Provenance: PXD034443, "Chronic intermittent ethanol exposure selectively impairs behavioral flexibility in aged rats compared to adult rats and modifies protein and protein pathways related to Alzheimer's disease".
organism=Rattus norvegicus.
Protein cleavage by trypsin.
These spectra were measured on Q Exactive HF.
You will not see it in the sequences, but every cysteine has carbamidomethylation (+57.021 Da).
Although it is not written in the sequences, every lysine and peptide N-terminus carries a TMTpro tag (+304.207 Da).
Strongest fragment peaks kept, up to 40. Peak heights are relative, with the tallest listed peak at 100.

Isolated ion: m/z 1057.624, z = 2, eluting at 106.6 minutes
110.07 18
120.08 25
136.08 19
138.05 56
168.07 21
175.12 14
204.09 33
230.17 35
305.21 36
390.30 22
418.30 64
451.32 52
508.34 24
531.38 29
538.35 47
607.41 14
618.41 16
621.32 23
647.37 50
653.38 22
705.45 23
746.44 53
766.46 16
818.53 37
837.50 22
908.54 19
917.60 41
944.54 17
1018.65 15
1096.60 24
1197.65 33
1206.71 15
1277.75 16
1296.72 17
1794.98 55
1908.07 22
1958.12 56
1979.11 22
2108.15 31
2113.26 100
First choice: IISSLVTGMAALDSK, probability 99%
Modified residues: only the fixed ones
Molecular formula: C81[13C]14H166N18[15N]4O28S
Theoretical neutral mass: 2113.2314 Da
Explained intensity: 45%
Precursor neutral mass: 2113.233 Da
Peptide ends: one end was not made by the enzyme
Order not shown by the fragments: G8-M9
Ion assignments: 305.21 = whole tag, 390.30 = a1, 418.30 = b1, 451.32 = y1, 531.38 = b2, 538.35 = y2, 618.41 = b3, 653.38 = y3, 705.45 = b4, 766.46 = y4, 818.53 = b5, 837.50 = y5, 908.54 = y6, 917.60 = b6, 1018.65 = b7, 1096.60 = y8, 1197.65 = y9, 1206.71 = b9, 1277.75 = b10, 1296.72 = y10